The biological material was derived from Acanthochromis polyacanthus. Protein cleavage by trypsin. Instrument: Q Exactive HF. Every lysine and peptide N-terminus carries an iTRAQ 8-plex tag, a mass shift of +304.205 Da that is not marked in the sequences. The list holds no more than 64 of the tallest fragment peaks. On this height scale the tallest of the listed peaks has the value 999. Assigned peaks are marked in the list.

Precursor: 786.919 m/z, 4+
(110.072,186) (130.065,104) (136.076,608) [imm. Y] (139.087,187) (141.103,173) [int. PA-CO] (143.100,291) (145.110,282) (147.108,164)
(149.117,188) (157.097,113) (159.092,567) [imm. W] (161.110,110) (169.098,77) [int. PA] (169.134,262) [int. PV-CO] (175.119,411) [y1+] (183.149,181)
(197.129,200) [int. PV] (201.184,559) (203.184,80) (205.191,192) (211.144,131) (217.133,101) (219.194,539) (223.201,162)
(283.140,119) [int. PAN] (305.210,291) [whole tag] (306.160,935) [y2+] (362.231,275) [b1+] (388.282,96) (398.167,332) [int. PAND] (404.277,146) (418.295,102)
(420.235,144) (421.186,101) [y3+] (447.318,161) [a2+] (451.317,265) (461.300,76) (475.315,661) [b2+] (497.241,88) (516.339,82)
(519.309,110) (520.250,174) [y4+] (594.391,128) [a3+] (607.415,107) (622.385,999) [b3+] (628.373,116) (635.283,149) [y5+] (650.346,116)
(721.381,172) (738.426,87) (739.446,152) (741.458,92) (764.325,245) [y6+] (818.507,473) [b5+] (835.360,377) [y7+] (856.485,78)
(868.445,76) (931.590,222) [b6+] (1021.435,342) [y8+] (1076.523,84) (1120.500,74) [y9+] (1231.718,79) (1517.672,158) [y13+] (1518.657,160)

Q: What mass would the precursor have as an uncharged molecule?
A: Multiplying (m/z − 1.00728) by 4 gives a neutral mass of 3143.647 Da.

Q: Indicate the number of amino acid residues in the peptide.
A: Number of residues: 22.

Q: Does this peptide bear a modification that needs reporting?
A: None.

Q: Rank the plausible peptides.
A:
* GIFPVLYTKPANDVWAEDVDMR | secure

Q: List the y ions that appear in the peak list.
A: y1, y2, y3, y4, y5, y6, y7, y8, y9 and y13.